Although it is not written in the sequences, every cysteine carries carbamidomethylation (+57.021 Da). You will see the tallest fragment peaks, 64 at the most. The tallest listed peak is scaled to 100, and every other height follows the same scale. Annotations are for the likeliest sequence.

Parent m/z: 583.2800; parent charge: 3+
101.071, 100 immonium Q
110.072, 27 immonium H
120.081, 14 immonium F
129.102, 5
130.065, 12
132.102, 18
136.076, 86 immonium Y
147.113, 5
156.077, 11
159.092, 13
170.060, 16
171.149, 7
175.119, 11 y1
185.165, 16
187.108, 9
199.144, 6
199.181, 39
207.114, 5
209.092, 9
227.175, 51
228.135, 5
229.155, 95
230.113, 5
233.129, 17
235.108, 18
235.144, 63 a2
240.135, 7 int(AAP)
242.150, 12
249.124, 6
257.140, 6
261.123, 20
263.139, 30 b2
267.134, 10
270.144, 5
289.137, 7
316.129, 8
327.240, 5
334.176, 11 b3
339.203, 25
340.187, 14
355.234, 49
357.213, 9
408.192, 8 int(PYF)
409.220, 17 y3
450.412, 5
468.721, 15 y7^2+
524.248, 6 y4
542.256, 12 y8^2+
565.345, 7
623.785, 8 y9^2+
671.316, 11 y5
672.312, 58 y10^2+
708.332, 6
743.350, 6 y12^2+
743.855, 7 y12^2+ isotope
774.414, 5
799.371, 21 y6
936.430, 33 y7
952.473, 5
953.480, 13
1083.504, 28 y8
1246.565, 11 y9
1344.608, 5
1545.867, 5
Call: VYAAPYFHQFDAYR
Match confidence: 0.99
Alternatives: none
PTMs: none | Chemical formula: C85H110N20O21 | Monoisotopic mass: 1746.8154 Da | Precursor error: +1.6 ppm | Share of listed intensity explained: 50% | Bonds covered: 11 of 13 | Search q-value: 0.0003 | Source protein: Possible molybdopterin biosynthesis protein MoeW (moeW, P95234) | Protein positions: 257-270 | Taxon: Mycobacterium tuberculosis | Order not shown by the fragments: V1-Y2, A12-Y13

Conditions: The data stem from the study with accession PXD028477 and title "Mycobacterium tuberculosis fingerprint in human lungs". The study covers Homo sapiens and Mycobacterium tuberculosis H37Rv. Conditions of this sample: material: exhaled breath condensate; extract: total protein, trypsin digest. The peptides result from digestion with trypsin. The measurements were made on Q Exactive HF-X.